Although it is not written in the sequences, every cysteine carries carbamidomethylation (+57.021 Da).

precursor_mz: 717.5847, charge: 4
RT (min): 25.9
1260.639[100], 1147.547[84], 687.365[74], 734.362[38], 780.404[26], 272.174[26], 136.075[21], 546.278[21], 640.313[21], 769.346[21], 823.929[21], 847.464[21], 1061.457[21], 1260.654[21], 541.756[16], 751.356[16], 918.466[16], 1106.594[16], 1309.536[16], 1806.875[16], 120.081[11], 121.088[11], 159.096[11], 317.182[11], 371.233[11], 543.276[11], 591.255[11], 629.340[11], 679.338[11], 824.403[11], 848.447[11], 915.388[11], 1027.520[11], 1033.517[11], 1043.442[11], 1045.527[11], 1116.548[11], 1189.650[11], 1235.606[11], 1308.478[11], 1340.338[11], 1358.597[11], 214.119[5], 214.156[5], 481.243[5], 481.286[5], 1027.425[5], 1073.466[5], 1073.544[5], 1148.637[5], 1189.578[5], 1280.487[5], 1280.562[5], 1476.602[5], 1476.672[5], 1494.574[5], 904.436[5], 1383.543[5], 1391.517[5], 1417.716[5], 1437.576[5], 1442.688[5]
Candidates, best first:
1) FKNSYEYECSWLLGENIGMKNER (90%)
PTMs: only the fixed ones; Share of listed intensity explained: 54%; Bonds covered: 10 of 22; Precursor neutral mass: 2866.310 Da
Ions assigned: imm(F) = 120.081; imm(Y) = 136.075; y8++ = 481.243; b5 = 640.313; y12++ = 687.365; y6 = 734.362; b6-H2O = 751.356; b6 = 769.346; y13++ = 780.404; y14++ = 823.929; b7-NH3 = 915.388; b8-H2O = 1043.442; b8 = 1061.457; y10 = 1147.547; y11 = 1260.639; b11-H2O = 1476.602; b11 = 1494.574; y15 = 1806.875

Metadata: Experimental condition: organism: Schwanniomyces etchellsii; strain: CECT 11406; material: yeast cells. Cleavage enzyme: trypsin. Tandem mass spectra were obtained on TripleTOF 6600+.